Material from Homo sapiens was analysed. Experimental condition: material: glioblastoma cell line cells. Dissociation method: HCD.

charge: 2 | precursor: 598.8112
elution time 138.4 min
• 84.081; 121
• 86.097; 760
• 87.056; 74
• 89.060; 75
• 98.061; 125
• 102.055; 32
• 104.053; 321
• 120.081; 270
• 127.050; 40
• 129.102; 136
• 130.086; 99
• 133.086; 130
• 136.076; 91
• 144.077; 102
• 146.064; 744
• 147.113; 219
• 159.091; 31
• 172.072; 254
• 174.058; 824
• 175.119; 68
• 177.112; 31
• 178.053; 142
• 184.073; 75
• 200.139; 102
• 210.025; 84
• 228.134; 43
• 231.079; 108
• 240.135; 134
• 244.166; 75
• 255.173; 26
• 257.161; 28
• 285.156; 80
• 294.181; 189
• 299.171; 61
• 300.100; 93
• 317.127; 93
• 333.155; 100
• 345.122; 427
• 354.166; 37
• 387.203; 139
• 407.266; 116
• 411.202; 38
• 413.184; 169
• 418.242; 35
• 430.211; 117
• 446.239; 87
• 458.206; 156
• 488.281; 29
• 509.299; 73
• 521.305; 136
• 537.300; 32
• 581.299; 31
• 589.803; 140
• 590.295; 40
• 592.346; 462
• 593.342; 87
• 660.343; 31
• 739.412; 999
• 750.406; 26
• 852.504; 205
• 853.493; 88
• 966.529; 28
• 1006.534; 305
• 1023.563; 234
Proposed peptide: (+42.01)-MGNIFANLFK
Probability correct: 0.99
Monoisotopic mass: 1195.6060 Da | Observed mass: 1195.608 Da | Residues the ladder does not order: none
Identified fragments:
• 84.081; 121 (imm K-17)
• 86.097; 760 (imm L/I)
• 87.056; 74 (imm N)
• 89.060; 75 (?)
• 98.061; 125 (?)
• 102.055; 32 (?)
• 104.053; 321 (imm M)
• 120.081; 270 (imm F)
• 127.050; 40 (?)
• 129.102; 136 (y1-18)
• 130.086; 99 (y1-17)
• 133.086; 130 (?)
• 136.076; 91 (?)
• 144.077; 102 (internal GN-28)
• 146.064; 744 (a1)
• 147.113; 219 (y1)
• 159.091; 31 (?)
• 172.072; 254 (internal GN)
• 174.058; 824 (b1)
• 175.119; 68 (?)
• 177.112; 31 (?)
• 178.053; 142 (?)
• 184.073; 75 (?)
• 200.139; 102 (internal NI-28)
• 210.025; 84 (?)
• 228.134; 43 (internal NI)
• 231.079; 108 (b2)
• 240.135; 134 (?)
• 244.166; 75 (?)
• 255.173; 26 (?)
• 257.161; 28 (?)
• 285.156; 80 (internal GNI)
• 294.181; 189 (y2)
• 299.171; 61 (internal ANL)
• 300.100; 93 (?)
• 317.127; 93 (a3)
• 333.155; 100 (internal FAN)
• 345.122; 427 (b3)
• 354.166; 37 (?)
• 387.203; 139 (?)
• 407.266; 116 (y3)
• 411.202; 38 (?)
• 413.184; 169 (?)
• 418.242; 35 (y7-17^2+)
• 430.211; 117 (a4)
• 446.239; 87 (internal NIFA)
• 458.206; 156 (b4)
• 488.281; 29 (?)
• 509.299; 73 (?)
• 521.305; 136 (y4)
• 537.300; 32 (?)
• 581.299; 31 (?)
• 589.803; 140 (parent-18^2+)
• 590.295; 40 (parent-17^2+)
• 592.346; 462 (y5)
• 593.342; 87 (?)
• 660.343; 31 (?)
• 739.412; 999 (y6)
• 750.406; 26 (?)
• 852.504; 205 (y7)
• 853.493; 88 (?)
• 966.529; 28 (?)
• 1006.534; 305 (y9-17)
• 1023.563; 234 (y9)